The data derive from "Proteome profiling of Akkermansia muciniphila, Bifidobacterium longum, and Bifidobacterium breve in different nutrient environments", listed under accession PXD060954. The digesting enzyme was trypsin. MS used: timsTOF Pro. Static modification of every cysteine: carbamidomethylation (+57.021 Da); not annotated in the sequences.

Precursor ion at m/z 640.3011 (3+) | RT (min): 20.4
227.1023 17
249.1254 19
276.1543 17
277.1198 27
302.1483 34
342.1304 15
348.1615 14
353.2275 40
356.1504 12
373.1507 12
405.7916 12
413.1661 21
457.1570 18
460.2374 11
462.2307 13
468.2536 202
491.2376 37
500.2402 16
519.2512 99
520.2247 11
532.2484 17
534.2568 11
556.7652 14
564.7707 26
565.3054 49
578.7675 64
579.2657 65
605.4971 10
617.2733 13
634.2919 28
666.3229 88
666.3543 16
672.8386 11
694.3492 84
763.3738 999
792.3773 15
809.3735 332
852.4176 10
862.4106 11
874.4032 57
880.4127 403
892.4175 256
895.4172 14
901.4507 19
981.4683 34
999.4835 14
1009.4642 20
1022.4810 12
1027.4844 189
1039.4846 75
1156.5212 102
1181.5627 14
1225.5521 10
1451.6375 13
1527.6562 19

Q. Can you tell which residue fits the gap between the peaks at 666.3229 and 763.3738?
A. Between the peaks lies a gap of 97.0509, matching proline (P), for which the residue mass is 97.0528.

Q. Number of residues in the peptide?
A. 16 residues.

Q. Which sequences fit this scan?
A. RPVDPEDAFEPFGWEK
Probability correct: 0.99

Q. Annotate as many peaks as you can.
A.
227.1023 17 internal PE
249.1254 19 ?
276.1543 17 y2
277.1198 27 ?
302.1483 34 internal PFG
342.1304 15 internal DPE
348.1615 14 ?
353.2275 40 b3
356.1504 12 ?
373.1507 12 internal GWE
405.7916 12 ?
413.1661 21 internal PEDA
457.1570 18 internal DPED
460.2374 11 ?
462.2307 13 y3
468.2536 202 b4
491.2376 37 ?
500.2402 16 ?
519.2512 99 y4
520.2247 11 ?
532.2484 17 ?
534.2568 11 ?
556.7652 14 ?
564.7707 26 ?
565.3054 49 b5
578.7675 64 b10 2+
579.2657 65 b10 2+ 13C
605.4971 10 ?
617.2733 13 internal PFGWE
634.2919 28 prec-H2O 3+
666.3229 88 y5
666.3543 16 a6
672.8386 11 ?
694.3492 84 b6
763.3738 999 y6
792.3773 15 ?
809.3735 332 b7
852.4176 10 a8
862.4106 11 b8-H2O
874.4032 57 y7-H2O
880.4127 403 b8
892.4175 256 y7
895.4172 14 ?
901.4507 19 ?
981.4683 34 ?
999.4835 14 a9
1009.4642 20 b9-H2O
1022.4810 12 ?
1027.4844 189 b9
1039.4846 75 y8
1156.5212 102 b10
1181.5627 14 ?
1225.5521 10 y10
1451.6375 13 y12
1527.6562 19 ?

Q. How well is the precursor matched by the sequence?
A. The deviation from the calculated m/z of 640.3039 is -4.3 ppm.

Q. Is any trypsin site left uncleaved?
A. It has none.

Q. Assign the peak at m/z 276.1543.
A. You are looking at y2 at m/z 276.1543, which corresponds to the last 2 residues (EK), charge 1+.